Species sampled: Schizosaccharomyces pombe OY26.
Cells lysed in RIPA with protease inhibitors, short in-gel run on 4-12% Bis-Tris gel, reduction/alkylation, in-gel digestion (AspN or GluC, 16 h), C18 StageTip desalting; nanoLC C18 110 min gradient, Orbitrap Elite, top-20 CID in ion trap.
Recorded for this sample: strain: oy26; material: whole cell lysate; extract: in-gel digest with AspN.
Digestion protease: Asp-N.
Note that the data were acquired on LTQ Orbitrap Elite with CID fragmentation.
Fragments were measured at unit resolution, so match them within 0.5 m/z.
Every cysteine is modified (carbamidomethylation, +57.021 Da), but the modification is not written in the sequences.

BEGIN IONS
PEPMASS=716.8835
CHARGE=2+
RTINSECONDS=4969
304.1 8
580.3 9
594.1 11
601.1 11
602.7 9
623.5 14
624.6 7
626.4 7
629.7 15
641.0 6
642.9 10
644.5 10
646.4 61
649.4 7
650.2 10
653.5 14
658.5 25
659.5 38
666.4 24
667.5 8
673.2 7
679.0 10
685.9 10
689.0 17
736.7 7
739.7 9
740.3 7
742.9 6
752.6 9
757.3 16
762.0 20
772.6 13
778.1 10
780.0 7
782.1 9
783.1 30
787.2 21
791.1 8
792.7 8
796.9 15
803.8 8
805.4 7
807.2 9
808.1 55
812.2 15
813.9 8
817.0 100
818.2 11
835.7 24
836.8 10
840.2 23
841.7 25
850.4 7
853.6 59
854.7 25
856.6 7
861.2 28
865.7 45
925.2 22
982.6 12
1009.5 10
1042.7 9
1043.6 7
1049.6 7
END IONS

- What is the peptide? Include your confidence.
  1) DMGFEPQIRKIV (confidence 99%)

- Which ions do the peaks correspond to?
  {"304.1": "b3", "580.3": "b5", "594.1": "y10++", "659.5": "y11++", "805.4": "b7", "853.6": "y7", "854.7": "y7 isotope", "982.6": "y8"}

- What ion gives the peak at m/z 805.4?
  m/z 805.4, ion b7, the first 7 residues (DMGFEPQ), charge 1+.

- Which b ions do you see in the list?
  b3, b5 and b7.